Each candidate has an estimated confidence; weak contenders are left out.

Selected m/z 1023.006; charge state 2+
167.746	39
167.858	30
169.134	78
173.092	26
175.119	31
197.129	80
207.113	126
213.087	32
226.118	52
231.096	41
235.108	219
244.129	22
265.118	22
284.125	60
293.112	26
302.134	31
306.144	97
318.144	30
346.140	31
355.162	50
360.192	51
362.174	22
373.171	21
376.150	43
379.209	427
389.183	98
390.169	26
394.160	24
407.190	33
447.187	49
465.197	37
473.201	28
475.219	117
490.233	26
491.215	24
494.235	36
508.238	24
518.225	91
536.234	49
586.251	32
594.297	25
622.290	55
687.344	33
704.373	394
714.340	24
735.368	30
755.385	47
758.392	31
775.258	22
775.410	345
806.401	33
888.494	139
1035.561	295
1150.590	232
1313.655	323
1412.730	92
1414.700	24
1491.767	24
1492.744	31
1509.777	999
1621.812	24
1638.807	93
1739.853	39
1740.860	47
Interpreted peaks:
m/z 175.119: y1
m/z 379.209: y3
m/z 494.235: y4
m/z 704.373: y6
m/z 775.410: y7
m/z 888.494: y8
m/z 1035.561: y9
m/z 1150.590: y10
m/z 1313.655: y11
m/z 1412.730: y12
m/z 1509.777: y13
m/z 755.385: y13(2+)
m/z 1638.807: y14
m/z 1739.853: y15
m/z 235.108: b2
m/z 306.144: b3
m/z 407.190: b4
m/z 536.234: b5
m/z 687.344: y6-NH3
m/z 1491.767: y13-H2O
m/z 1492.744: y13-NH3
m/z 389.183: b4-H2O
m/z 518.225: b5-H2O
m/z 714.340: b7-H2O
m/z 207.113: a2
m/z 508.238: a5
m/z 169.134: internal PV-CO
m/z 173.092: internal AT
m/z 197.129: internal PV
m/z 213.087: internal TE-H2O
m/z 226.118: internal AAT-H2O
m/z 231.096: internal TE
m/z 244.129: internal AAT
m/z 284.125: internal ATE-H2O
m/z 302.134: internal ATE
m/z 360.192: internal PVY
m/z 373.171: internal AATE
m/z 475.219: internal PVYD
m/z 622.290: internal PVYDF
m/z 735.368: internal PVYDFI
m/z 1740.860: y15 isotope
Interpretation: YAATEPVYDFIAPIDGFR
Confidence in the match: 99%
PTMs: none
Share of listed intensity explained: 88%
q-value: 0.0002
Protein's organism: Segatella baroniae

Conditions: This one is from Segatella baroniae B14. The sample: strain: B14; material: cells; medium: M2-B. The protease here was trypsin. MS2 spectra: HCD, acquired on Q Exactive HF.